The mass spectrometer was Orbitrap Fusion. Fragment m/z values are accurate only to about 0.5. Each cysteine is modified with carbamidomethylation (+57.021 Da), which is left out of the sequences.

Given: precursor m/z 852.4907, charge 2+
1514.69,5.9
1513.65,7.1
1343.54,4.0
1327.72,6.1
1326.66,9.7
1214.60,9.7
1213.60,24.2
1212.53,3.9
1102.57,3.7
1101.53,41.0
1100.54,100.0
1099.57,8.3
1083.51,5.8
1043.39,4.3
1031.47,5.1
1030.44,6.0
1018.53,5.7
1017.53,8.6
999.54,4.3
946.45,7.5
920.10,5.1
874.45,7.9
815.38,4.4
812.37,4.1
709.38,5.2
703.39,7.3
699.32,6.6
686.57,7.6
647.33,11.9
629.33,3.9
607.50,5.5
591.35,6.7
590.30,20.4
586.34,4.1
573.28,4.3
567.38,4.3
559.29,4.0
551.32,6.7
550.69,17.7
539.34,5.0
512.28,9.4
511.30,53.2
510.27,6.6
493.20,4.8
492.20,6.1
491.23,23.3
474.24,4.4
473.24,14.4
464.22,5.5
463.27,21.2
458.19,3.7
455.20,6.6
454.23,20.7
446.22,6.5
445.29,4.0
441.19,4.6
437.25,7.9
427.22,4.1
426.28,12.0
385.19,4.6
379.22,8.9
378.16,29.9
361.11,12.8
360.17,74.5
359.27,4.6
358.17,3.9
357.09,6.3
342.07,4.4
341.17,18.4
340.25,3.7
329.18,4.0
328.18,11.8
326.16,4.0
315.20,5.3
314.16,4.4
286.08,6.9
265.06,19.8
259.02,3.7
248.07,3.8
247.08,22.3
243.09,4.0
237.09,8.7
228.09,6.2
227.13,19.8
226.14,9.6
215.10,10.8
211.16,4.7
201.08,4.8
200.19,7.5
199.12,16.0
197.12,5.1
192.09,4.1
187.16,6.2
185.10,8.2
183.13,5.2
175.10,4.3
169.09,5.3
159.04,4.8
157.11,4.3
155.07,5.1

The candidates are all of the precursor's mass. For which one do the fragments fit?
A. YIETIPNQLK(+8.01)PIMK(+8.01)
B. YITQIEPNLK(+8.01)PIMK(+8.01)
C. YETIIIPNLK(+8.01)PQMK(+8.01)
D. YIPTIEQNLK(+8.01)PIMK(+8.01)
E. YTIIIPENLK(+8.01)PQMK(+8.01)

Option E: YTIIIPENLK(+8.01)PQMK(+8.01). In terms of matched b and y ions, the counts are 3 for A, 4 for B, 5 for C, 3 for D and 13 for E.

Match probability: 99%
Peak labels:
ion	m/z
y(1)	155.07
a(2)	237.09
b(2)-H2O	247.08
b(2)	265.06
y(2)	286.08
b(3)-H2O	360.17
b(3)-H2O iso1	361.11
b(3)	378.16
b(3) iso1	379.22
a(4)	463.27
b(4)-H2O	473.24
b(4)	491.23
b(4) iso1	492.20
y(4)	511.30
y(4) iso1	512.28
y(9)++	550.69
b(5)-H2O	586.34
y(5)-H2O	629.33
y(5)	647.33
b(7)-H2O	812.37
y(7)	874.45
y(9)-NH3	1083.51
y(9)	1100.54
y(9) iso1	1101.53
y(10)	1213.60
y(10) iso1	1214.60
y(11)	1326.66
y(11) iso1	1327.72